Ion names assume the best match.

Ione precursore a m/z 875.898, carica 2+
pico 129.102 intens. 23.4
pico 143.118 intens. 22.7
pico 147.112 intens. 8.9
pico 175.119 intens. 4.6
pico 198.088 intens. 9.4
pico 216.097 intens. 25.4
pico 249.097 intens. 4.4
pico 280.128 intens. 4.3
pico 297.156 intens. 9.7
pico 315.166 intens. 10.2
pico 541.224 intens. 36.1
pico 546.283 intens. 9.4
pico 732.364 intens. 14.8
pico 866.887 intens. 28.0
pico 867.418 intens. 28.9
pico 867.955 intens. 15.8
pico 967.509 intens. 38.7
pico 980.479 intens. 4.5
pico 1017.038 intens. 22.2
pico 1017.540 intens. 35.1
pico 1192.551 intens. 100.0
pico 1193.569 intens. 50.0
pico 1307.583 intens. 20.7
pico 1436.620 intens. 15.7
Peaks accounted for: 147.112 y1, 546.283 y5, 732.364 y6, 980.479 y8, 1192.551 y10, 1307.583 y11, 1436.620 y12, 216.097 b2, 315.166 b3, 129.102 y1-H2O, 198.088 b2-H2O, 297.156 b3-H2O, 541.224 b5-H2O, 866.887 prec-H2O^2
Possible peptides:
1) QSVEDPDTFWAEQAK - 0.99
Calculated mass: 1749.7846 Da
Taxon: Pseudomonas putida
Precursor neutral mass: 1749.781 Da
Order not shown by the fragments: Q1-S2, P6-D7, T8-F9, A11-A14

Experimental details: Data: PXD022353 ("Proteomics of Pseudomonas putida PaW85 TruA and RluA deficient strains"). The sample analysed here came from Pseudomonas putida KT2440. Conditions of this sample: strain: PaW85 (KT2440 isogenic); material: whole cells; genotype: truA deletion; medium: M9 glucose + casamino acids; time: mid-log phase. The proteins had been digested by trypsin. Spectrometer: LTQ Orbitrap XL.